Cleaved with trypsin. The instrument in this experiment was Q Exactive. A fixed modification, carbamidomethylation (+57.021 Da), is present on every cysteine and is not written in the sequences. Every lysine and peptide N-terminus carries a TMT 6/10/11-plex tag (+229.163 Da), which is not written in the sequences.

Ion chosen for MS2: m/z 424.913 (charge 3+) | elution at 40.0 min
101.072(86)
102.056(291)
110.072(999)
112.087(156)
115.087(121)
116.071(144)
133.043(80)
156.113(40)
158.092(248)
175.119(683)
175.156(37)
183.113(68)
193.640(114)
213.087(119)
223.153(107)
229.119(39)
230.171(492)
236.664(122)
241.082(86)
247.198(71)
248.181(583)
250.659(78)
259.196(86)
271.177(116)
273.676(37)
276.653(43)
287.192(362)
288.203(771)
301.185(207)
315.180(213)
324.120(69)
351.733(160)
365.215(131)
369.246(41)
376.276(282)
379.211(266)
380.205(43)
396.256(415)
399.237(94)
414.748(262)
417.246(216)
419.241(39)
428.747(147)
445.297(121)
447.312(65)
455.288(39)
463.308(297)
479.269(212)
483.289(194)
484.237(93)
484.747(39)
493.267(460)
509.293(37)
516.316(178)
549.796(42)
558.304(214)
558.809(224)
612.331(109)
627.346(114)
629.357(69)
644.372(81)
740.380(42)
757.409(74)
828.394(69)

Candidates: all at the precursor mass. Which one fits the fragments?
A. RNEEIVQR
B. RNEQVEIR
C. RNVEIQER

Best fit: B
b and y ions matched: 6 for A, 13 for B and 3 for C.

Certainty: 0.99
What each peak is: 101.072: imm. Q; 102.056: imm. E; 112.087: imm. R-NH3; 158.092: y1-NH3; 175.119: y1; 193.640: b1^2; 230.171: cleaved tag; 250.659: b2^2; 271.177: y2-NH3; 288.203: y2; 315.180: b3^2; 379.211: b4^2; 399.237: y3-H2O; 417.246: y3; 419.241: p-NH3^3; 428.747: b5^2; 483.289: b2-NH3; 484.747: b6-NH3^2; 493.267: b6^2; 516.316: y4; 612.331: b3-NH3; 627.346: y5-NH3; 629.357: b3; 644.372: y5; 740.380: b4-NH3; 757.409: b4